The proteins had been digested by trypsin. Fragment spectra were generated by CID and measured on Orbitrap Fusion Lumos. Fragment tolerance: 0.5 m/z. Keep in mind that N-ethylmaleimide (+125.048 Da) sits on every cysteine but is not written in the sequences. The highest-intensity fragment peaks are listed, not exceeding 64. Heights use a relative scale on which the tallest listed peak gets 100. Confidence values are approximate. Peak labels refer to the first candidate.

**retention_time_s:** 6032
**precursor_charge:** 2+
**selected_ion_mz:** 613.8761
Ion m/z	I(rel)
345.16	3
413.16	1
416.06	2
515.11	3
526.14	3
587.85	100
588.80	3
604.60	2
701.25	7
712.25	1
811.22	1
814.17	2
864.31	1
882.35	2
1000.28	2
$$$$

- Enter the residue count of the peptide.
  Residue count: 12.

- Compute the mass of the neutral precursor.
  Result 1225.738 Da; calc: (m/z − 1.00728) × 2.

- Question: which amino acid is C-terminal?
  R, that is, arginine.

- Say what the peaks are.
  {"345.16": "y_3+", "416.06": "y_4+", "515.11": "y_5+", "701.25": "y_7+", "814.17": "y_8+", "413.16": "b_4+", "526.14": "b_5+", "712.25": "b_7+", "882.35": "b_9+", "864.31": "b_9-H2O+", "604.60": "parent-H2O++"}

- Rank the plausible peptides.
  - LLDAISVVAGIR | near certain, 99%

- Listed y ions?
  y3, y4, y5, y7 and y8.

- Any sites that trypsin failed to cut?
  None were missed.